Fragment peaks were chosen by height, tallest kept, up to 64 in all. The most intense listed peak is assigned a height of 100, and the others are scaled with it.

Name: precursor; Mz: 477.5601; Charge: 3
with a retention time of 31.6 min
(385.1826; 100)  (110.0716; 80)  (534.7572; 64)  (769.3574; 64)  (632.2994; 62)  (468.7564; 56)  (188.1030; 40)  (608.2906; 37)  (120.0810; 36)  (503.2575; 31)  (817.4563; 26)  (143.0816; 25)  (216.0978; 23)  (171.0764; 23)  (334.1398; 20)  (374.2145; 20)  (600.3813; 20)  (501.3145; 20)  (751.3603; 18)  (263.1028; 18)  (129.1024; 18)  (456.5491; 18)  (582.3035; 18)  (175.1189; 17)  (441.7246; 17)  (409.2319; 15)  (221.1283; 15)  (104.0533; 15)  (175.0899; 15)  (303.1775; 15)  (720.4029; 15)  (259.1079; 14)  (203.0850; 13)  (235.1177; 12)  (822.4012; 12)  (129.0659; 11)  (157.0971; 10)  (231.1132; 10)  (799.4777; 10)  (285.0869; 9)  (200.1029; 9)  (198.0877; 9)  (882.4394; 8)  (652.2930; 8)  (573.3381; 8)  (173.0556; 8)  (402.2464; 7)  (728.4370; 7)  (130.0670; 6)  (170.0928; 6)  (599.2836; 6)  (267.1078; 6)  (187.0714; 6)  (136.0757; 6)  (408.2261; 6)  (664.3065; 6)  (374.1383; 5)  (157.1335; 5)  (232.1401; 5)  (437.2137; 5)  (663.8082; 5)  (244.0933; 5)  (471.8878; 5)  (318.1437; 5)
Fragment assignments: y(1) +R 175.1189, y(2) +G 232.1401, y(3) +A 303.1775, y(4) +A 374.2145, y(5) +E 503.2575, y(6) +E 632.2994, y(7) +H 769.3574, y(7)(2+) 385.1826, y(8) +I 882.4394, y(8)(2+) 441.7246, y(10)(2+) +DA 534.7572, y(11)(2+) +F 608.2906, b(2) +NT 216.0978, y(11)-H2O(2+) 599.2836, b(2)-H2O 198.0877, a(2) 188.1030, parent-NH3(3+) 471.8878, internal AG 129.0659, internal AA 143.0816, internal DA 187.0714, internal AAG 200.1029, internal FD 263.1028, internal HE 267.1078, internal FDA 334.1398, internal DAIH 437.2137, imm. H 110.0716, imm. F 120.0810
Leading candidate: NTFDAIHEEAAGR
ID confidence: 0.99
Formula: C60H91N19O22
Precursor mass error: -0.1 ppm
Share of listed intensity explained: 61%
Taxon: Paracoccus denitrificans
Observed mass: 1429.658 Da
Residues the ladder does not order: N1-T2, D4-A5
Apparently also in the isolation window: MAVEDFGGK (2+, m/z 477.22): b(2) 203.0850, y(4) 408.2261, y(6) 652.2930, y(7) 751.3603, y(8) 822.4012

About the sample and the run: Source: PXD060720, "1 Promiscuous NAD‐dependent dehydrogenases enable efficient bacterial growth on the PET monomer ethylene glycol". The origin of the sample is Paracoccus denitrificans SD1. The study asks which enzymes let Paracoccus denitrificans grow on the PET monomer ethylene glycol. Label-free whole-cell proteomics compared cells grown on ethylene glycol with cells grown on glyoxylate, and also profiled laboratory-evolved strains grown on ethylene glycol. Conditions of this sample: material: cells. Proteins were subjected to digestion with trypsin. Instrument = Orbitrap Exploris 480; fragmentation = HCD.